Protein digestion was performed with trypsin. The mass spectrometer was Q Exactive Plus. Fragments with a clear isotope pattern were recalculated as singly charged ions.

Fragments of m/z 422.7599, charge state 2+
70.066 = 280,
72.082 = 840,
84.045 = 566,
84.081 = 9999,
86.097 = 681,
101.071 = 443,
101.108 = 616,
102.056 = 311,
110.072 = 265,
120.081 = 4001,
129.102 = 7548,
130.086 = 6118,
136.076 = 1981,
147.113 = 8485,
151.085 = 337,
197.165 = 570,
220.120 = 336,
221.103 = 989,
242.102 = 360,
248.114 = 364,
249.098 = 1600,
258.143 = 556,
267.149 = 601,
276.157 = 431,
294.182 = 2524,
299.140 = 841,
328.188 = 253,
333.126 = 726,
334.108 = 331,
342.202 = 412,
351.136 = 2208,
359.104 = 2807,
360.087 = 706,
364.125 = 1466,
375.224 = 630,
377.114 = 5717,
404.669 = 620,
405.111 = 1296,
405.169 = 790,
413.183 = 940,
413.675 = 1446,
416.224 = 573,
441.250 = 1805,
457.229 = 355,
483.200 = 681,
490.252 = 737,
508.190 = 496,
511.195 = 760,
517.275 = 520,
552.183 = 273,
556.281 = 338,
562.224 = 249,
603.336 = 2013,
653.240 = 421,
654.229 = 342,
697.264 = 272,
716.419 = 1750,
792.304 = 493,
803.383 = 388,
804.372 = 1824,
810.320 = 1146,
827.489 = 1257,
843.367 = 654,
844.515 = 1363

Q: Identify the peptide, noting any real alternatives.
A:
1) KLIDVEK [probable]

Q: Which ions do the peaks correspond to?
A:
ion	m/z
immonium V	72.082
immonium E-H2O	84.045
immonium K-NH3	84.081
immonium L/I	86.097
a1	101.108
immonium E	102.056
y1-H2O	129.102
y1-NH3	130.086
y1	147.113
y2-H2O	258.143
y2	276.157
internal IDV	328.188
internal LID	342.202
y3	375.224
internal IDVE	457.229
y4	490.252
y5	603.336
y6	716.419
precursor	844.515

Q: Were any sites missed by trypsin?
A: Cleavage was missed after K1, for a total of 1.

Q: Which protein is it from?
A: Tetratricopeptide repeat-containing protein (SAMN05444388_105333, A0A1M5PDG3), residues 93 to 99; number of other genes with the same peptide: 2.